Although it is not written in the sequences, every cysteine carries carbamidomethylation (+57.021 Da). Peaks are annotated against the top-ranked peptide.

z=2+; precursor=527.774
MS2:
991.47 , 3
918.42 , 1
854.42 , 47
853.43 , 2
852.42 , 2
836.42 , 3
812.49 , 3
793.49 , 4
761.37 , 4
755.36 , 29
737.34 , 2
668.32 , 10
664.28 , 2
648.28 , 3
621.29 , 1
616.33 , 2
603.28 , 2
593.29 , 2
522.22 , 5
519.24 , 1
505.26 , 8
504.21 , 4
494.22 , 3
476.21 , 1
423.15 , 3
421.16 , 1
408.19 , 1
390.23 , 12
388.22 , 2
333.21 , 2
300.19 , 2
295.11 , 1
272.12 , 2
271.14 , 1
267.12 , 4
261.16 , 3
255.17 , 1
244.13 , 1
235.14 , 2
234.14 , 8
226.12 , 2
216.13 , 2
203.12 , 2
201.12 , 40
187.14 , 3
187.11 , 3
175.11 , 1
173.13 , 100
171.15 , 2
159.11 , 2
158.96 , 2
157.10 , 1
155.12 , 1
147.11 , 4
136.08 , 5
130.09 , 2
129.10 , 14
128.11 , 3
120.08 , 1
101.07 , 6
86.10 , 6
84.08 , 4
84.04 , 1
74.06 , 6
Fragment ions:
y1 147.11
y2 234.14
y3 333.21
y4 390.23
y5 505.26
y6 668.32
y7 755.36
y8 854.42
b2 201.12
b3 300.19
y1-H2O 129.10
y1-NH3 130.09
y2-H2O 216.13
y5-H2O++ 244.13
y7-H2O 737.34
y8-H2O 836.42
b6-NH3 648.28
a1 74.06
a2 173.13
internal GV 157.10
internal VS-CO 159.11
internal VS 187.11
internal N[Deamidated]GV 272.12
internal SYN[Deamidated]G 423.15
immonium K-NH3 84.08
immonium Y 136.08
First choice: TVVSYN[Deamidated]GVSK, near certain
Molecular formula: C46H75N11O17
Theoretical neutral mass: 1053.5342 Da
Explained intensity: 78%
Bond coverage: 8 of 9
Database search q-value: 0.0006
Source protein: PEFG-CTERM sorting domain-containing protein (NVIE_013530, A0A060HPV9)
Neutral mass: 1053.533 Da

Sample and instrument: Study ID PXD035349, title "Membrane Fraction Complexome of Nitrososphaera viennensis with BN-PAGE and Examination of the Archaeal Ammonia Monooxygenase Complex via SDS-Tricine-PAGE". The origin of the sample is Nitrososphaera viennensis EN76. Digested with trypsin. Data were collected on Q Exactive HF. The peak lists were processed by MaxQuant, which moves fragments of known charge to their 1+ m/z.